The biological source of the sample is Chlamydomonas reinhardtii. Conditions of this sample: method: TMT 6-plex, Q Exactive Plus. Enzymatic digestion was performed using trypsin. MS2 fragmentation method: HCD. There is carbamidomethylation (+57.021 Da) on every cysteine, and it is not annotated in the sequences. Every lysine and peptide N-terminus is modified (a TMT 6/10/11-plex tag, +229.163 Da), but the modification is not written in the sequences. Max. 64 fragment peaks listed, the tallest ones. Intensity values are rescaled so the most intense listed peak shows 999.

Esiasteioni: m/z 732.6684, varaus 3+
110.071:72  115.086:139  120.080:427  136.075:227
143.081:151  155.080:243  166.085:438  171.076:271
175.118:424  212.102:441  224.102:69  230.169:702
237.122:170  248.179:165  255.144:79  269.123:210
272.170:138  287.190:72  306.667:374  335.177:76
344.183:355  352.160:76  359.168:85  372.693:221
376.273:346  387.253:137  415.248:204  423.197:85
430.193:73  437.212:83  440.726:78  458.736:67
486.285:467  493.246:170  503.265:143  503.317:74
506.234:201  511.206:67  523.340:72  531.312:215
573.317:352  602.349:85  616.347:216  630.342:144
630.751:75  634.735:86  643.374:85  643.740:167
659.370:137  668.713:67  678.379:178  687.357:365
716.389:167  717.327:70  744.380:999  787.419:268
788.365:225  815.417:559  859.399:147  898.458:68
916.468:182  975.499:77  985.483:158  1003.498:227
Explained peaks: {"y1 +F": 166.085, "y2 +A": 237.122, "b1 +G": 287.190, "b3 +GA": 415.248, "b4 +A": 486.285, "b5 +S": 573.317, "b6 +G": 630.342, "b7 +G": 687.357, "b8 +G": 744.380, "b9 +A": 815.417, "b10 +T": 916.468, "b11 +S": 1003.498, "b10-H2O": 898.458, "b11-H2O": 985.483, "a3": 387.253, "a8": 716.389, "a9": 787.419, "a11": 975.499, "internal PGG": 212.102, "internal PGGG": 269.123, "internal PGGGPA": 437.212, "Imm-F": 120.080, "cleaved tag": 230.169}
Sequence: GGAASGGGATSPGGGPAS(+79.97)PGGAAAF (95%)
Calculated mass: 2194.9847 Da
Explained intensity: 52%
Cleavages seen: 12 of 24
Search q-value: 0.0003
From protein: Uncharacterized protein (CHLRE_09g401650v5, A8J1I7)
Protein's organism: Chlamydomonas reinhardtii
Observed mass: 2194.983 Da
Residues whose order the peaks leave open: G2-A3, P12-A23